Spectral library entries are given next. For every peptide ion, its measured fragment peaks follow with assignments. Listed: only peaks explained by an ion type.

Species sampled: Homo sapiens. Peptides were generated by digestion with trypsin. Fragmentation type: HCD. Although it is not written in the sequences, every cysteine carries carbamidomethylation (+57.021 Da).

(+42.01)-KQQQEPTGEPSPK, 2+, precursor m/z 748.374
129.102 45 y1-H2O
130.087 7 y1-NH3
143.119 7 a1
147.112 25 y1
159.076 4 int. TG
171.113 43 b1
226.156 8 y2-H2O
240.099 5 int. QE-H2O
244.165 84 y2
257.126 5 int. QQ
258.108 5 int. QE
281.162 8 b2-H2O
282.144 9 b2-NH3
299.172 17 b2
331.197 8 y3
368.155 8 int. QQE-H2O
385.173 7 int. EPTG
386.167 7 int. QQE
409.222 5 b3-H2O
410.243 10 y4-H2O
427.230 17 b3
428.251 71 y4
538.270 6 b4-NH3
555.288 6 b4
569.257 5 int. PTGEPS
614.312 6 y6
667.303 6 b5-NH3
684.327 24 b5
739.372 8 prec-H2O++
739.864 43 prec-NH3++
812.416 100 y8
923.447 6 y9-H2O
939.455 6 b8
941.447 25 y9
1050.474 9 b9-H2O
1052.480 9 y10-NH3
1068.483 18 b9
1069.502 28 y10
1180.551 26 y11-NH3
1197.576 32 y11
1325.619 8 y12
Est. probability: 0.99

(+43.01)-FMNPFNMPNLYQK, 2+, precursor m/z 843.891
120.081 28 Imm-F
129.102 11 y1-H2O
130.086 6 y1-NH3
136.076 9 Imm-Y
147.113 16 y1
163.086 65 a1
191.081 76 b1
212.102 22 int. NP
217.133 25 int. PF-CO
218.096 6 int. MN-CO
228.134 3 int. NL
245.127 12 int. PF
246.090 27 int. MN
257.160 16 y2-H2O
258.144 18 y2-NH3
275.172 8 y2
292.130 11 int. YQ
322.121 20 b2
325.186 31 int. PNL
343.143 3 int. MNP
359.171 60 int. NPF
393.158 17 int. FNM
405.214 4 int. LYQ
436.167 8 b3
438.234 26 y3
456.227 7 int. MPNL
473.215 6 int. NPFN
488.249 15 int. PNLY
490.210 23 int. MNPF
551.321 8 y4
616.311 10 int. PNLYQ
626.317 3 y10++
663.260 5 b5-NH3
665.364 6 y5
745.398 7 y6-NH3
762.412 100 y6
876.441 5 y7-NH3
893.451 22 y7
990.479 8 y8-NH3
1007.494 21 y8
1154.561 12 y9
1251.619 35 y10
Est. probability: 0.99